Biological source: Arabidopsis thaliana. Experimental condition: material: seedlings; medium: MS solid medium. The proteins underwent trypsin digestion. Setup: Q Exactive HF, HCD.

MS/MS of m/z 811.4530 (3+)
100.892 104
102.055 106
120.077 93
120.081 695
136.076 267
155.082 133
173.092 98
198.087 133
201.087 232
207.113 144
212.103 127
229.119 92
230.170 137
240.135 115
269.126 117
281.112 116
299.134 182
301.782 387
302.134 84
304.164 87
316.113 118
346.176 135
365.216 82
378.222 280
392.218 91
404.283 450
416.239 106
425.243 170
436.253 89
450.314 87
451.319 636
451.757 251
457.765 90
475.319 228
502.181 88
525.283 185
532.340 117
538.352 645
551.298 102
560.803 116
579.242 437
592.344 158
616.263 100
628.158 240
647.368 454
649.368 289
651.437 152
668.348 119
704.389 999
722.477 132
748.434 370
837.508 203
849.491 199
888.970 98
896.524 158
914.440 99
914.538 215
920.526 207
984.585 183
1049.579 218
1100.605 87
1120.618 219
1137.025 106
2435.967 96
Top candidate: [TMTpro]-MGVGVTAEAQSIFDALSK[TMTpro] (0.99)
Monoisotopic mass: 2431.3278 Da | Mass error: +3.9 ppm | Explained intensity: 39% | Cleavages seen: 15 of 17 | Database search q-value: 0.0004 | Order taken from the database: Q10-I12
Assigned peaks: 451.32 -> y1; 538.35 -> y2; 651.44 -> y3; 722.48 -> y4; 837.51 -> y5; 984.59 -> y6; 647.37 -> y16(3+); 436.25 -> b1; 592.34 -> b3; 649.37 -> b4; 748.43 -> b5; 849.49 -> b6; 920.53 -> b7; 1049.58 -> b8; 1120.62 -> b9; 302.13 -> int TAE; 102.06 -> imm(E); 120.08 -> imm(F)